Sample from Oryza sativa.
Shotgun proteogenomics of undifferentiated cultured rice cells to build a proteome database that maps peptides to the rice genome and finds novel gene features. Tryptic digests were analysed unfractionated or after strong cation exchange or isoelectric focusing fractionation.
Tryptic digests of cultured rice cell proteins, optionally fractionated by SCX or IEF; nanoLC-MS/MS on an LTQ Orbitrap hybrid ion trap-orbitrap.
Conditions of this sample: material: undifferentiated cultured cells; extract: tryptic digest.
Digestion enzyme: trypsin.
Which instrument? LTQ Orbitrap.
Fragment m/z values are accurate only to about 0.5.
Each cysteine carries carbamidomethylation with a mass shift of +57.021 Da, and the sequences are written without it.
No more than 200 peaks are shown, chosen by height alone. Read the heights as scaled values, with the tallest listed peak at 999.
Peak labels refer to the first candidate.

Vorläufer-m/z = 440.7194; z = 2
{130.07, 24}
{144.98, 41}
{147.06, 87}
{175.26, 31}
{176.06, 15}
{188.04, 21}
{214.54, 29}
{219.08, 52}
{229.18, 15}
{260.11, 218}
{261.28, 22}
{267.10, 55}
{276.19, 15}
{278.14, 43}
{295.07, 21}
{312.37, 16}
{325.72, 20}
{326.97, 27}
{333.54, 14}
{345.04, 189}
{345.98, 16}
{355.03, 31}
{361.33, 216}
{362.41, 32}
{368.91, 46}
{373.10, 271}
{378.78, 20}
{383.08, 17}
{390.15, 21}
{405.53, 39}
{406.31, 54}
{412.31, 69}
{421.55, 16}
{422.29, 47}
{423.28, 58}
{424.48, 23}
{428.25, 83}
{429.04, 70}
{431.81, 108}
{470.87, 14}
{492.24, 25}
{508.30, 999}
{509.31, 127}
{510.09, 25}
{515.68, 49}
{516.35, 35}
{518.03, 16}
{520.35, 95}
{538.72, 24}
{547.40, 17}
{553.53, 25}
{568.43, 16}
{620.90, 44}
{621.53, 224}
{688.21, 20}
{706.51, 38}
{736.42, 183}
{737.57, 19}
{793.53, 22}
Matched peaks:
175.26 y1 +R
361.33 y2 +W
508.30 y3 +F
621.53 y4 +I
736.42 y5 +D
793.53 y6 +G
144.98 b2 +SG
260.11 b3 +D
373.10 b4 +I
520.35 b5 +F
706.51 b6 +W
688.21 b6-H2O
492.24 a5
431.81 p-H2O²⁺
362.41 y2 13C
509.31 y3 13C
737.57 y5 13C
Assignment: SGDIFWR - 0.99
PTMs: none
Precursor error: +0.4 ppm
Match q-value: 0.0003
Observed mass: 879.424 Da